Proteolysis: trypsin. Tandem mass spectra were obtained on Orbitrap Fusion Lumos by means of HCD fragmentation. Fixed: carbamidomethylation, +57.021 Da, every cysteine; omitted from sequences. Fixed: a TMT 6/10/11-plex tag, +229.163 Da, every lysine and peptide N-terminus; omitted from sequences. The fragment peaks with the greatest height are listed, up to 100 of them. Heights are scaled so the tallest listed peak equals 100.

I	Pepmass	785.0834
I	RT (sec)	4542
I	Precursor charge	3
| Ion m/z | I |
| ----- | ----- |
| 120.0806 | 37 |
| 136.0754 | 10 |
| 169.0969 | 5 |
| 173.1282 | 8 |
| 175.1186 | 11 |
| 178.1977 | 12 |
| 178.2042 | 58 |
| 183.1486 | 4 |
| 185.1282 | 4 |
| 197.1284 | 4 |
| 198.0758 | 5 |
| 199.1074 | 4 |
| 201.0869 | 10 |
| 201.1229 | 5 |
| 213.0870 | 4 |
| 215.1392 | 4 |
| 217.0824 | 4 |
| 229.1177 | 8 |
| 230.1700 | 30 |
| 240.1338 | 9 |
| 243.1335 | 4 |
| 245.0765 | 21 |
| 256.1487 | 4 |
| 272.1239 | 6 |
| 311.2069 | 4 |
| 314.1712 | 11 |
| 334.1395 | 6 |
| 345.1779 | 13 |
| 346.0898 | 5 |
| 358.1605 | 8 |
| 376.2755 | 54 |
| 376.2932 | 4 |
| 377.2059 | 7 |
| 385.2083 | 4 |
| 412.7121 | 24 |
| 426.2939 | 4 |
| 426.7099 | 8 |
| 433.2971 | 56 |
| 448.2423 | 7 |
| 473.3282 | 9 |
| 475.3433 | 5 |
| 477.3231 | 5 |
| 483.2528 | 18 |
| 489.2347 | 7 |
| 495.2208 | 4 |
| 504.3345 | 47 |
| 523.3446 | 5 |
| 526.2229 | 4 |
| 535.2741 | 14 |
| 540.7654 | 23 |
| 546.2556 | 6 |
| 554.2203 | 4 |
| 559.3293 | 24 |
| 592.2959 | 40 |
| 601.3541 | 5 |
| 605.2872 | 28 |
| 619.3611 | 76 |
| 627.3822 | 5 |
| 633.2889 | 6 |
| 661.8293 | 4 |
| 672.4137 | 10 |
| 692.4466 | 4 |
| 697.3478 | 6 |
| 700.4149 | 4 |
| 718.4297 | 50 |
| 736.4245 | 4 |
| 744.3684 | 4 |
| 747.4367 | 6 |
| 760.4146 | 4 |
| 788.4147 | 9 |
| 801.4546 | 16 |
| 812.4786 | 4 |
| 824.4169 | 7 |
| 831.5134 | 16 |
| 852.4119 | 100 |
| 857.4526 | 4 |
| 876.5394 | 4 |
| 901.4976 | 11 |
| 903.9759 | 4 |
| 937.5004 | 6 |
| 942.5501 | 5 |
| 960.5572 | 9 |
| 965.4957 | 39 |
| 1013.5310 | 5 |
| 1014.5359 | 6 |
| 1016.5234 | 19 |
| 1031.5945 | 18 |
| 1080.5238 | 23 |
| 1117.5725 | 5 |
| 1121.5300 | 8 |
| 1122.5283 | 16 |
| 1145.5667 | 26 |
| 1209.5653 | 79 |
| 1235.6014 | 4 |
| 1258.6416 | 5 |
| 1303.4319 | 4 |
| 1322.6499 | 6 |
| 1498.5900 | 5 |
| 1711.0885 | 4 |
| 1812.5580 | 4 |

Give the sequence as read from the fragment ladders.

With m/z 785.0834 and charge 3+, the precursor has a neutral mass of 2352.228 Da.

y ladder, starting at 19.018 for water plus a proton, read from the C-terminus:
y1 376.2755: +357.2577 = K(+229.16)
y2 433.2971: +57.0216 = G
y3 504.3345: +71.0374 = A
y4 619.3611: +115.0266 = D
y5 718.4297: +99.0686 = V
y6 831.5134: +113.0837 = L/I
y7 960.5572: +129.0438 = E
y8 1031.5945: +71.0373 = A
Whole peptide (MH+) minus the last y ion: 1321.64 = a stretch that the mass alone does not identify

From a start of one proton (1.007), the b ions read from the N-terminal end:
b1 377.2059: +376.1986 = M(+15.99) with the terminal +229.16
b2 448.2423: +71.0364 = A
b3 535.2741: +87.0318 = S
b4 592.2959: +57.0218 = G
b6 852.4119: +260.1160 = a gap that fits L/I + M(+15.99), or P + Y (order open)
b7 965.4957: +113.0838 = L/I
b8 1080.5238: +115.0281 = D
b9 1209.5653: +129.0415 = E
b10 1322.6499: +113.0846 = L/I

Partial sequence: M(ox)ASG[gap 260.1160]LDELAELVDAGK. L is written for L/I.

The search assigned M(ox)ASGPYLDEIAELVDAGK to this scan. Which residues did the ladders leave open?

260.1160: PY, 260.116 by calculation
The whole peptide comes to 2352.229 Da, against 2352.228 measured.

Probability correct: 99%
Ions assigned: 136.0754 (immonium Y), 185.1282 (int(IA)), 201.0869 (int(AE)), 201.1229 (int(LD-CO)), 215.1392 (int(EI-CO)), 217.0824 (int(DE-CO)), 229.1177 (int(LD)), 230.1700 (whole tag), 243.1335 (int(EI)), 245.0765 (int(DE)), 314.1712 (int(EIA)), 358.1605 (int(LDE)), 376.2755 (y1), 377.2059 (b1), 433.2971 (y2), 448.2423 (b2), 489.2347 (int(PYLD)), 504.3345 (y3), 535.2741 (b3), 592.2959 (b4), 601.3541 (y4-H2O), 619.3611 (y4), 700.4149 (y5-H2O), 718.4297 (y5), 788.4147 (b6-CH4SO), 824.4169 (a6), 831.5134 (y6), 852.4119 (b6), 901.4976 (b7-CH4SO), 937.5004 (a7), 942.5501 (y7-H2O), 960.5572 (y7), 965.4957 (b7), 1016.5234 (b8-CH4SO), 1031.5945 (y8), 1080.5238 (b8), 1145.5667 (b9-CH4SO), 1209.5653 (b9), 1322.6499 (b10)